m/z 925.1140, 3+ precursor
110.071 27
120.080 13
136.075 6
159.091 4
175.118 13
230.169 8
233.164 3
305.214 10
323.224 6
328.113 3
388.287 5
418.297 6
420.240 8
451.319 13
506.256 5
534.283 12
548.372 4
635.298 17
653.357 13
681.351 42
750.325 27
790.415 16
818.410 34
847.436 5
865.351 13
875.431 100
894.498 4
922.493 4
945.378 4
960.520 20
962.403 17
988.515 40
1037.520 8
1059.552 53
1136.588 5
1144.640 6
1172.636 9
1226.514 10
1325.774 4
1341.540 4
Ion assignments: 175.12 is y(1), 506.26 is y(4), 635.30 is y(5), 750.33 is y(6), 865.35 is y(7), 962.40 is y(8), 1226.51 is y(10), 1341.54 is y(11), 420.24 is b(1), 534.28 is b(2), 681.35 is b(3), 818.41 is b(4), 875.43 is b(5), 988.52 is b(6), 1059.55 is b(7), 1172.64 is b(8), 945.38 is y(8)-NH3, 653.36 is a(3), 790.42 is a(4), 847.44 is a(5), 960.52 is a(6), 1144.64 is a(8), 328.11 is int PN[Deamidated]D, 110.07 is H immonium, 120.08 is F immonium, 136.08 is Y immonium, 305.21 is intact tag
Top hit: [TMTpro]-DNFHGLAIFLDTYPN[Deamidated]DETTER (prob. 99%)
Calculated mass: 2772.3203 Da
Mass error: -0.1 ppm
Backbone bonds with an ion: 16 of 20
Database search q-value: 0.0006
Protein's organism: Mus musculus

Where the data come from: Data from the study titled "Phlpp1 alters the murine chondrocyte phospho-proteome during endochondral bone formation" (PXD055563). Organism of origin: Mus musculus. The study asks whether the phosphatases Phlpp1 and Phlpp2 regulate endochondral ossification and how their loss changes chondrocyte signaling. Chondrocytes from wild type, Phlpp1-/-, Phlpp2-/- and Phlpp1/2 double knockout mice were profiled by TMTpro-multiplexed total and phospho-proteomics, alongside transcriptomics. The sample: material: chondrocytes; extract: total protein (unenriched); fraction: 12. Digested with trypsin. Instrument | Orbitrap Fusion Lumos.